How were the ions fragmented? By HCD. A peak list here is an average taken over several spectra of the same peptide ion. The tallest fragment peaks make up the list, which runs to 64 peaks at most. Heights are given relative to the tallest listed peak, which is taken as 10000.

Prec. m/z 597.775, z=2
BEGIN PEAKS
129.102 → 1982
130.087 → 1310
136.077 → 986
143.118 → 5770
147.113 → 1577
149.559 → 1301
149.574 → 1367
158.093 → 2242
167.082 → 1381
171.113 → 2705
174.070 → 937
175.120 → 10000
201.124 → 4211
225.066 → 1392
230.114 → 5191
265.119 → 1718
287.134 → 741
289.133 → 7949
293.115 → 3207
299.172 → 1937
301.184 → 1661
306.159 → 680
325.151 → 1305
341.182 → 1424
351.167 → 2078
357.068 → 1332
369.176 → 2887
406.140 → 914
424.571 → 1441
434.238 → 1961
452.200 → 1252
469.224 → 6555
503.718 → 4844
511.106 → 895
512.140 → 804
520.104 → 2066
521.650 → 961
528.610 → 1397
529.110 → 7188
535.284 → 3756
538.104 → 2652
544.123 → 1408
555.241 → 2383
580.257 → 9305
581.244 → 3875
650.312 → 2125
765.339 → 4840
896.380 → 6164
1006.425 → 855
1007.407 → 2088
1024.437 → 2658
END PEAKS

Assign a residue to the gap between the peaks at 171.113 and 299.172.
They sit 128.059 apart, and that matches glutamine (Q) (residue mass 128.059).

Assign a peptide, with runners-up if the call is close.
{"AVQMDDTGTTR": "very high"}

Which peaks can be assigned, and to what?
{"y1": 175.120, "y4": 434.238, "y5": 535.284, "y6": 650.312, "y7": 765.339, "y8": 896.380, "y9": 1024.437, "b2": 171.113, "b3": 299.172, "y1-NH3": 158.093, "y9-H2O": 1006.425, "y9-NH3": 1007.407, "y9-H2O^2+": 503.718, "a2": 143.118}

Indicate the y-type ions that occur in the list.
y1, y4, y5, y6, y7, y8 and y9.

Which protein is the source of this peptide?
C4-dicarboxylate transporter DcuA (dcuA, P0ABN5), residues 390 to 400.

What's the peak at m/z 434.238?
m/z 434.238 is identified as y4, representing the last 4 residues (GTTR), charge 1+.

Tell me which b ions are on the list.
b2 and b3.